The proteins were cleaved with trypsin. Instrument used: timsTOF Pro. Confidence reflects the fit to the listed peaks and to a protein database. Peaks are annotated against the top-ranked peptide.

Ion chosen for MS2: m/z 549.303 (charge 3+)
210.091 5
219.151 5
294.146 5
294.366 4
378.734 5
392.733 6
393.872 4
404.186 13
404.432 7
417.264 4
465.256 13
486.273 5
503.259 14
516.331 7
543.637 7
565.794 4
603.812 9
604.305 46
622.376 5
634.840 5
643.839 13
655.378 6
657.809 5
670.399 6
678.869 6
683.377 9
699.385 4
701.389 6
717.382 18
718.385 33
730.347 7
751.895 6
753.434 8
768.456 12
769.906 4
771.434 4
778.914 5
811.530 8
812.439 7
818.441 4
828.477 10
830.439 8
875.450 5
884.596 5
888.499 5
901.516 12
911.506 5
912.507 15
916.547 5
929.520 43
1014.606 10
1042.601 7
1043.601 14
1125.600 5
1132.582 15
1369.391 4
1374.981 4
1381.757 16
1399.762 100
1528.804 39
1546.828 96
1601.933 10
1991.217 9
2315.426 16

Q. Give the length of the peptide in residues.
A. The peptide has 15 residues.

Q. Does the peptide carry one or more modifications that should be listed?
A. No, there is none to report.

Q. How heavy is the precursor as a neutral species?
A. With 1.00728 as the proton mass, (m/z − 1.00728) × 3 = 1644.887 Da.

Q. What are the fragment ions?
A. 404.186 (y3); 503.259 (y4); 604.305 (y5); 717.382 (y6); 818.441 (y7); 875.450 (y8); 565.794 (y11++); 643.839 (y12++); 1399.762 (y13); 1546.828 (y14); 516.331 (b4); 670.399 (b6); 828.477 (b8); 929.520 (b9); 465.256 (b9++); 1042.601 (b10); 294.146 (y5-NH3++); 699.385 (y6-H2O); 634.840 (y12-H2O++); 1381.757 (y13-H2O); 1528.804 (y14-H2O); 753.434 (b7-H2O); 911.506 (b9-H2O); 912.507 (b9-NH3); 219.151 (a2); 1014.606 (a10); 543.637 (precursor-NH3+++)

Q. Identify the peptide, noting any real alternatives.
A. VFLRPGTGTITVNDR
Probability correct: 99%